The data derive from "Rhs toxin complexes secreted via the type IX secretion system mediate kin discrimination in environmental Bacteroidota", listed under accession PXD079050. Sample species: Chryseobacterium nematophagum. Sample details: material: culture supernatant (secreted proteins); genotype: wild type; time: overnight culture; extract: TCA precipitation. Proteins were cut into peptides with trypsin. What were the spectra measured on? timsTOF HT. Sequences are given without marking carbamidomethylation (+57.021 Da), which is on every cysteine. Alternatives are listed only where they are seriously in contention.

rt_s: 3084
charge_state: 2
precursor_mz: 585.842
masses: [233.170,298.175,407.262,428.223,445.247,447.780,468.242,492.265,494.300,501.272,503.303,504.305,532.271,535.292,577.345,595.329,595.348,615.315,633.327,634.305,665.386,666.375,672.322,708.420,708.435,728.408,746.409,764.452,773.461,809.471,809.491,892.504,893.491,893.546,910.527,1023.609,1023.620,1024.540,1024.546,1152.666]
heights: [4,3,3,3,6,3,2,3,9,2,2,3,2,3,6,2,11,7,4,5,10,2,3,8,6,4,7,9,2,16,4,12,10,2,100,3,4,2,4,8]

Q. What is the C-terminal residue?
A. Lysine, i.e. K.

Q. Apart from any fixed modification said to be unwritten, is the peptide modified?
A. No.

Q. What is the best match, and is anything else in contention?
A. FITTITSFLK, very strong, 99%

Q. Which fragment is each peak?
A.
ion	m/z
y8	910.527
y7	809.471
y8-H2O	892.504
y5	595.348
b8-H2O	893.491
y4	494.300
b7-H2O	746.409
b4-H2O	445.247
y5-H2O	577.345
y6	708.435
y5 2+	298.175
y9	1023.609
y3	407.262
y9-H2O 2+	503.303

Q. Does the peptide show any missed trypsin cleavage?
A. Zero.

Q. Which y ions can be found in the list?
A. y3, y4, y5, y6, y7, y8 and y9.